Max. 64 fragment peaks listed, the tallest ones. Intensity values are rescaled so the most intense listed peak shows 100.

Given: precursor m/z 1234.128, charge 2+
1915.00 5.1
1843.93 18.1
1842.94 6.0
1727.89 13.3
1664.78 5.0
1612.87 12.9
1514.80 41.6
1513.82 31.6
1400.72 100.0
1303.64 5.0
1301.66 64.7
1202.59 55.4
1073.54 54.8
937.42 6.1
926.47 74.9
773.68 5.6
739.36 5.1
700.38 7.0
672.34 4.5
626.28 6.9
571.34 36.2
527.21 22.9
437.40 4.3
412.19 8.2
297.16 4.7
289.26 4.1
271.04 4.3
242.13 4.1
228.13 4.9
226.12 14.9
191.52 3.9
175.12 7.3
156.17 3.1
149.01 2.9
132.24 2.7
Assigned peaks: {"y1": 175.12, "y4": 571.34, "y5": 700.38, "y7": 926.47, "y8": 1073.54, "y9": 1202.59, "y10": 1301.66, "y11": 1400.72, "y12": 1513.82, "y13": 1612.87, "y14": 1727.89, "y15": 1842.94, "b2": 228.13, "b9-NH3": 937.42, "internal-PQ": 226.12, "internal-PQA": 297.16, "internal-PQAD": 412.19, "internal-PQADD": 527.21, "internal-PQADDV": 626.28}
Candidate peptides:
  LNTPQADDVIVVEFPEEPLWR (prob. 99%)
Share of listed intensity explained: 82%
Backbone bonds with an ion: 13 of 20
Protein match: Prolyl endopeptidase (LOC113496371, A0A7E5VSN9)
Residues: 273-293
Protein's organism: Trichoplusia ni
Precursor neutral mass: 2466.241 Da

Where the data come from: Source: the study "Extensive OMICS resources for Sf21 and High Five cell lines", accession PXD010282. The study covers Spodoptera frugiperda and Trichoplusia ni. Sample details: strain: High Five; material: cells; extract: tryptic peptides, high pH reversed-phase prefractionated; method: MaxQuant Andromeda peak list, HCD FTMS. Proteins were proteolysed with trypsin. Processing: isotope clusters collapsed and converted to charge 1; other peaks left as measured.